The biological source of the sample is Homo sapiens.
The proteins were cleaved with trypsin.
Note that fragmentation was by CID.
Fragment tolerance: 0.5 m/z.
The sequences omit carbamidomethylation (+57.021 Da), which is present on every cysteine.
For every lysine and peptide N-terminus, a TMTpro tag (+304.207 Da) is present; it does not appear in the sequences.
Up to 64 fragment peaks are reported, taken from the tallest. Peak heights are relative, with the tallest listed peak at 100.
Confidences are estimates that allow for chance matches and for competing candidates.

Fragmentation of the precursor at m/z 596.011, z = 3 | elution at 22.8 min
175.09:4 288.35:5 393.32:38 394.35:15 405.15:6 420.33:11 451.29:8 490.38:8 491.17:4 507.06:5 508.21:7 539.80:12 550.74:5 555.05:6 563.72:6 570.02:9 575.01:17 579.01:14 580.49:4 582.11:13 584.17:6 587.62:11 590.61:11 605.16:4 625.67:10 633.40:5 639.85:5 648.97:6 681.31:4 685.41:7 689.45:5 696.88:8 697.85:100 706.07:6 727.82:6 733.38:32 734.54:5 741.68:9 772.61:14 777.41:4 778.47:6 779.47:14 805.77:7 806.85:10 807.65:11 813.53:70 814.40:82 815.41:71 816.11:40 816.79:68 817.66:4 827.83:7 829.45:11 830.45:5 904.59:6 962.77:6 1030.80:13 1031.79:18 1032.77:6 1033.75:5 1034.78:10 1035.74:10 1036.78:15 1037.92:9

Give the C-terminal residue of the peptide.
Arginine, R.

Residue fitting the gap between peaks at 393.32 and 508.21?
Observed 114.89, residue mass 115.03, matched to aspartate (D).

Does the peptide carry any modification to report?
No, none.

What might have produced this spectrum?
AKGNVEADAFR (98%)

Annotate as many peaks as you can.
y1+ (175.09) | y3+ (393.32) | y4+ (508.21) | b5++ (539.80) | b8++ (697.85) | y10++ (706.07) | b9++ (733.38) | b10++ (806.85) | y7+ (807.65)